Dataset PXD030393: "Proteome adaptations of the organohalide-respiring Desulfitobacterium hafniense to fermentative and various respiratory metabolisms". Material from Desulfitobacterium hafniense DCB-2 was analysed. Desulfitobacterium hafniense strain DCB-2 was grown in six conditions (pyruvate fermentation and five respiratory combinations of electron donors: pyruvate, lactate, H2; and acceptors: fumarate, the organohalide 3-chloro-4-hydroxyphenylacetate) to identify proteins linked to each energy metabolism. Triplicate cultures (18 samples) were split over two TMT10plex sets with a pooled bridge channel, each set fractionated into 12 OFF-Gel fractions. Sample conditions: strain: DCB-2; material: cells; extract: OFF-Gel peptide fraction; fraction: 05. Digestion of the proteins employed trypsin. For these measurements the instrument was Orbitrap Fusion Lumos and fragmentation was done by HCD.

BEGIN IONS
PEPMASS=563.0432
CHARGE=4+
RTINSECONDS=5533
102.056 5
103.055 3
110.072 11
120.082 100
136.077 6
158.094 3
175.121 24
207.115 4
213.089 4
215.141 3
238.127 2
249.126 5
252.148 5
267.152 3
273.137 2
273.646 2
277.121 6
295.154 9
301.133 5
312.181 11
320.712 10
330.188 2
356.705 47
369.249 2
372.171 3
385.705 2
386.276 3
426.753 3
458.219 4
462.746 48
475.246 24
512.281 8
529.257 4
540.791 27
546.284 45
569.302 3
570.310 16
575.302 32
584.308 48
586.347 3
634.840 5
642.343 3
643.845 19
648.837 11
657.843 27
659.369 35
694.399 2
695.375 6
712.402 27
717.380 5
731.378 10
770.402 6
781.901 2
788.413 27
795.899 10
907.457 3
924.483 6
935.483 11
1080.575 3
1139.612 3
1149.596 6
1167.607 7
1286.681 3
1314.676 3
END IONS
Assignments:
175.121: y1+
312.181: y2+
475.246: y3+
238.127: y3++
546.284: y4+
273.646: y4++
659.369: y5+
330.188: y5++
788.413: y6+
935.483: y7+
386.276: b1+
712.402: b4+
356.705: b4++
924.483: b6+
462.746: b6++
512.281: b7++
1080.575: b8+
540.791: b8++
1167.607: b9+
584.308: b9++
1314.676: b10+
657.843: b10++
731.378: b11++
795.899: b12++
158.094: y1-NH3+
295.154: y2-NH3+
458.219: y3-NH3+
529.257: y4-NH3+
642.343: y5-NH3+
770.402: y6-H2O+
385.705: y6-H2O++
695.375: b4-NH3+
907.457: b6-NH3+
1149.596: b9-H2O+
575.302: b9-H2O++
648.837: b10-H2O++
1139.612: a9+
1286.681: a10+
213.089: internal DP
249.126: internal FE-CO
273.137: internal YH-CO
277.121: internal FE
301.133: internal YH
372.171: internal AYH
102.056: immonium E
110.072: immonium H
120.082: immonium F
136.077: immonium Y
ID: [TMT6plex]-RPNDPDVGSFFELAYHR
Probability: 0.99
Lower-ranked matches: nothing close
Modifications: a TMT 6/10/11-plex tag on the N-terminus
Bonds covered: 13 of 16
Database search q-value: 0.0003
From protein: HEPN domain protein (Dhaf_4163, B8FTS9)
Precursor neutral mass: 2248.144 Da
Residues whose order the peaks leave open: P2-D4, P5-D6